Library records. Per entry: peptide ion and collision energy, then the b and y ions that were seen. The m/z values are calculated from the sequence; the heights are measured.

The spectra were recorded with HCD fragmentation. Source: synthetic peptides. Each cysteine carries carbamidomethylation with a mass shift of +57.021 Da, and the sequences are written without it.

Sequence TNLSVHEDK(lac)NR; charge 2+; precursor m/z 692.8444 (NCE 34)
175.119/250 "y1"
216.098/801 "b2"
289.162/112 "y2"
329.182/167 "b3"
416.214/71 "b4"
435.707/379 "y6^2+"
485.241/69 "y7^2+"
489.278/260 "y3"
528.757/113 "y8^2+"
585.299/114 "y9^2+"
604.305/247 "y4"
642.321/60 "y10^2+"
652.341/52 "b6"
733.348/483 "y5"
870.406/999 "y6"
969.475/342 "y7"
1056.507/582 "y8"
1169.591/205 "y9"

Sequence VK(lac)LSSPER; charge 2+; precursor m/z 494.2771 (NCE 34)
175.119/129 "y1"
300.192/273 "b2"
304.162/18 "y2"
401.214/58 "y3"
413.276/33 "b3"
444.743/40 "y7^2+"
488.246/77 "y4"
500.308/4 "b4"
575.278/467 "y5"
688.362/999 "y6"
888.479/170 "y7"

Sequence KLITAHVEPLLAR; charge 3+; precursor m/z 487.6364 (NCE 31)
175.119/999 "y1"
236.666/22 "y4^2+"
242.186/79 "b2"
246.156/341 "y2"
285.192/191 "y5^2+"
332.711/276 "b6^2+"
355.270/12 "b3"
359.240/150 "y3"
382.245/176 "b7^2+"
446.766/95 "b8^2+"
456.318/19 "b4"
467.777/363 "y8^2+"
472.324/41 "y4"
527.355/126 "b5"
553.819/188 "y10^2+"
569.377/689 "y5"
610.362/323 "y11^2+"
664.414/283 "b6"
698.420/570 "y6"
763.482/23 "b7"
797.488/145 "y7"
892.525/25 "b8"
934.547/62 "y8"
1005.584/39 "y9"
1106.632/27 "y10"

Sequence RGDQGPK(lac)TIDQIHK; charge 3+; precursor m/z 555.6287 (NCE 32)
147.113/417 "y1"
257.622/175 "b5^2+"
284.172/559 "y2"
329.157/253 "b3"
377.216/46 "y6^2+"
397.256/213 "y3"
427.740/163 "y7^2+"
456.730/363 "b8^2+"
457.215/311 "b4"
513.272/125 "b9^2+"
514.237/884 "b5"
525.314/106 "y4"
611.290/37 "b6"
640.341/578 "y5"
753.425/551 "y6"
811.406/279 "b7"
854.473/999 "y7"
912.453/185 "b8"
1054.589/83 "y8"
1151.642/240 "y9"
1208.663/21 "y10"
1268.623/34 "b11"
1381.707/157 "b12"

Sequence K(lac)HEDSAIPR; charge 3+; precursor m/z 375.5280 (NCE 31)
136.589/52 "y2^2+"
175.119/774 "y1"
193.132/24 "y3^2+"
228.650/1 "y4^2+"
234.116/11 "b3^2+"
272.172/999 "y2"
291.630/25 "b4^2+"
335.146/61 "b5^2+"
338.182/137 "b2"
370.664/11 "b6^2+"
385.256/214 "y3"
427.206/2 "b7^2+"
456.293/80 "y4"
462.730/4 "y8^2+"
467.225/57 "b3"
543.325/30 "y5"
582.252/71 "b4"
658.352/3 "y6"
669.284/111 "b5"
740.321/252 "b6"
853.405/4 "b7"